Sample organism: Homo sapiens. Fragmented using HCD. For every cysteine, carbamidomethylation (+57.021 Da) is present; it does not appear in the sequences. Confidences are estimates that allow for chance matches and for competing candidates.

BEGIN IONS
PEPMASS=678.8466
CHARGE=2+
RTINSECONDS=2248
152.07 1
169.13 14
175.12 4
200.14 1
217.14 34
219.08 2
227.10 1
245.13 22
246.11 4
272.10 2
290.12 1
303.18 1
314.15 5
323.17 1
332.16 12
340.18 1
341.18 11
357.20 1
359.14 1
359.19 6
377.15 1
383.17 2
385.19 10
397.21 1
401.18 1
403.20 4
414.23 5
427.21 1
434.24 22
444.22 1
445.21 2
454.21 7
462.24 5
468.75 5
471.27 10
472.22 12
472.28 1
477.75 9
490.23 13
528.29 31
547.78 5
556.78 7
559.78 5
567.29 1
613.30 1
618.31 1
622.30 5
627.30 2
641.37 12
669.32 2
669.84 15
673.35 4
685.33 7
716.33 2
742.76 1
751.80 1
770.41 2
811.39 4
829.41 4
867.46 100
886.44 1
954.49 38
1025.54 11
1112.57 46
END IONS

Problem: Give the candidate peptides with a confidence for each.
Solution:
* LMSASPELGPAQR, probability 0.99

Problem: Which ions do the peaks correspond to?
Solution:
* 175.12 = y1
* 303.18 = y2
* 471.27 = y4
* 528.29 = y5
* 641.37 = y6
* 770.41 = y7
* 867.46 = y8
* 434.24 = y8^2
* 954.49 = y9
* 477.75 = y9^2
* 1025.54 = y10
* 1112.57 = y11
* 556.78 = y11^2
* 622.30 = y12^2
* 245.13 = b2
* 332.16 = b3
* 403.20 = b4
* 490.23 = b5
* 716.33 = b7
* 829.41 = b8
* 468.75 = y9-18^2
* 547.78 = y11-18^2
* 613.30 = y12-18^2
* 314.15 = b3-18
* 385.19 = b4-18
* 472.22 = b5-18
* 811.39 = b8-18
* 217.14 = a2
* 462.24 = a5
* 669.84 = prec-18^2
* 219.08 = int. MS
* 227.10 = int. PE
* 246.11 = int. SAS
* 272.10 = int. MSA-18
* 290.12 = int. MSA
* 340.18 = int. PEL
* 377.15 = int. MSAS
* 397.21 = int. PELG

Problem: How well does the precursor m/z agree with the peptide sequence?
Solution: Taking 678.8506 as the calculated m/z, the error equals -6.0 ppm.

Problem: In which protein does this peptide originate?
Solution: 4'-phosphopantetheine phosphatase (PANK4, Q9NVE7), residues 389 to 401.